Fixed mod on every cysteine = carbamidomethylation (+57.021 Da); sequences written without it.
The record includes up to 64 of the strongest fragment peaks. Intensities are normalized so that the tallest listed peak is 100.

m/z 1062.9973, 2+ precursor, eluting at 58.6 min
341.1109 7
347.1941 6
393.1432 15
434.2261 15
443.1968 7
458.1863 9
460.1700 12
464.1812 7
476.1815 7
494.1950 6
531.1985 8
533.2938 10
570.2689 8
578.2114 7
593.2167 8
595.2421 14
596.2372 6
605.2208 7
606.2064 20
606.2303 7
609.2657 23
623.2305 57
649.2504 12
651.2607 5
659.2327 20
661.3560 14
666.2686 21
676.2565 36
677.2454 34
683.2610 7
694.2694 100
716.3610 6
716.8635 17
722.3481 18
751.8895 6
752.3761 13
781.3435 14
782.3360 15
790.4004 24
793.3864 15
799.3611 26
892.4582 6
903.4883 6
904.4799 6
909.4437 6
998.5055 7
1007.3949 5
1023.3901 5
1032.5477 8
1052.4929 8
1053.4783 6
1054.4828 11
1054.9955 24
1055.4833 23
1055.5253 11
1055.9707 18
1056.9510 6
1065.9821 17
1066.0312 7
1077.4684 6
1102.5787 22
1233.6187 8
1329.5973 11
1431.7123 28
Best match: TEDNYAPTMAQIEQVSAEK (prob. 99%)
Mass error: +5.6 ppm | Backbone bonds with an ion: 11 of 18 | Precursor neutral mass: 2123.980 Da | Order not shown by the fragments: T1-N4, P7-T8, A10-Q11, A17-K19
Fragment assignments:
| m/z | ion |
|---|---|
| 347.1941 | y3 |
| 393.1432 | int(DNY) |
| 434.2261 | y4 |
| 460.1700 | b4 |
| 464.1812 | int(DNYA) |
| 533.2938 | y5 |
| 595.2421 | a5 |
| 605.2208 | b5-H2O |
| 606.2064 | b5-NH3 |
| 623.2305 | b5 |
| 661.3560 | y6 |
| 676.2565 | b6-H2O |
| 677.2454 | b6-NH3 |
| 694.2694 | b6 |
| 716.3610 | y13^2 |
| 751.8895 | y14^2 |
| 790.4004 | y7 |
| 903.4883 | y8 |
| 1054.4828 | parent-NH3^2 |
| 1102.5787 | y10 |
| 1233.6187 | y11 |
| 1431.7123 | y13 |

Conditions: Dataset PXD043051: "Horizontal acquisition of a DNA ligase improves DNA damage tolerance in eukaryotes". Organism: Adineta vaga. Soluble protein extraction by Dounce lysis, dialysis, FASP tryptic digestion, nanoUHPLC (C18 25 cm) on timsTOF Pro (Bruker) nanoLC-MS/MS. The sample: material: whole animal soluble protein extract. Enzyme used for proteolysis: trypsin. The experiment used timsTOF Pro as its mass spectrometer.